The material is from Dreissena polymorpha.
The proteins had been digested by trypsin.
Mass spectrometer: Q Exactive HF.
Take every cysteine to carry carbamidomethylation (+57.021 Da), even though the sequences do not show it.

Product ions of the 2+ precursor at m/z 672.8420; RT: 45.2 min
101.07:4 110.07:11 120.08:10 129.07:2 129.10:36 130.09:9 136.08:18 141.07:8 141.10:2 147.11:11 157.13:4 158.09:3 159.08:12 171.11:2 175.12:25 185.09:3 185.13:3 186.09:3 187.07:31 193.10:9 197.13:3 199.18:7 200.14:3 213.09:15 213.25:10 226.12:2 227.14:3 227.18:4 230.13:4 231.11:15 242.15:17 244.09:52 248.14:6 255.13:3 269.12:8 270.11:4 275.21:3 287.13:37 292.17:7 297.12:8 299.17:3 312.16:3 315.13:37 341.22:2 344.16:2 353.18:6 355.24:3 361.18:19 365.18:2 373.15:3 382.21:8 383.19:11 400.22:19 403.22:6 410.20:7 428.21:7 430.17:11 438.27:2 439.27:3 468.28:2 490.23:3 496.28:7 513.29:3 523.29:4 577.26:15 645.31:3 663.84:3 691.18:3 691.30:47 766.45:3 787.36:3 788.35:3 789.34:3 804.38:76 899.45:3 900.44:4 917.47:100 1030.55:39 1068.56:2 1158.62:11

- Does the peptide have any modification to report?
  No, none to report.

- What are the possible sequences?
  #1 GEGAILLNSEGER | 0.99

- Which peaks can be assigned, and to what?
  y8 at 917.47 | y7 at 804.38 | b3 at 244.09 | y6 at 691.30 | y9 at 1030.55 | b4 at 315.13 | y2-NH3 at 287.13 | b2 at 187.07 | y1 at 175.12 | y3 at 361.18 | a5 at 400.22 | GAI internal at 242.15 | a2 at 159.08 | y11 at 1158.62 | b4-H2O at 297.12 | b5-H2O at 410.20 | b5 at 428.21 | IL-CO internal at 199.18 | GA-CO internal at 101.07 | IL internal at 227.18 | y8-NH3 at 900.44 | AI-CO internal at 157.13 | b6-H2O at 523.29 | y7-NH3 at 787.36 | p-H2O^2 at 663.84 | y8-H2O at 899.45 | AI internal at 185.13 | y4 at 490.23 | y1-NH3 at 158.09 | GA internal at 129.07 | y3-NH3 at 344.16

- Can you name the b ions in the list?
  b2, b3, b4 and b5.

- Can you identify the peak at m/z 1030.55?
  You are looking at y9 at m/z 1030.55, which corresponds to the last 9 residues (ILLNSEGER), charge 1+.

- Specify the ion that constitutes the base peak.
  The peak at m/z 917.47 belongs to y8, i.e. the last 8 residues (LLNSEGER), charge 1+.